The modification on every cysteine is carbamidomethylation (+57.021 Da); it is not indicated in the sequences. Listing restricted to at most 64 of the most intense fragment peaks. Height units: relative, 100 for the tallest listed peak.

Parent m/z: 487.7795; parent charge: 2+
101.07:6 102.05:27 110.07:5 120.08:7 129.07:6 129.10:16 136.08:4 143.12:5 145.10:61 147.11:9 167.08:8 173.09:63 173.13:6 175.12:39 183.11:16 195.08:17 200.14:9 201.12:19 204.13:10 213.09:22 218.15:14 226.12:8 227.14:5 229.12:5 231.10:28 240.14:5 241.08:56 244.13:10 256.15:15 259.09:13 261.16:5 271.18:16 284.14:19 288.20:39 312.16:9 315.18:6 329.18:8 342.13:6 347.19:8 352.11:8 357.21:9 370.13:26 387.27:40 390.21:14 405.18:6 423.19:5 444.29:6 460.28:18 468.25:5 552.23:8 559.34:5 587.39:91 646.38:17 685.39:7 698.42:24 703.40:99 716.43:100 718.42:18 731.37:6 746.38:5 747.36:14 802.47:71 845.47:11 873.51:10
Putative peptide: TAVGSVLEAK
Probability correct: 99%
PTMs: none
Chemical formula: C42H75N11O15
Error: +0.0 ppm
Matched intensity: 39%
Cleavages seen: 9 of 9
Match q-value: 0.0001
Stretches of unproven order: none
Peak labels: 102.05: immonium E, 129.10: y1-18, 145.10: a2, 147.11: y1, 173.09: b2, 200.14: y2-18, 201.12: y2-17, 218.15: y2, 226.12: VGS-18 internal, 244.13: VGS internal, 315.18: y6-17^2+, 329.18: b4, 347.19: y3, 357.21: GSVL internal, 460.28: y4, 559.34: y5, 646.38: y6, 685.39: y7-18, 703.40: y7, 802.47: y8, 873.51: y9

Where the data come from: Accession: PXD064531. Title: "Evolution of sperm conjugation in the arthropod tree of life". Sample details: organism: Cuerna striata; material: spermatostyles (pooled from several males); extract: SDS-PAGE gel slice, in-gel tryptic digest; fraction: gel slice 3. Digest: trypsin. Instrument = Orbitrap Fusion Lumos.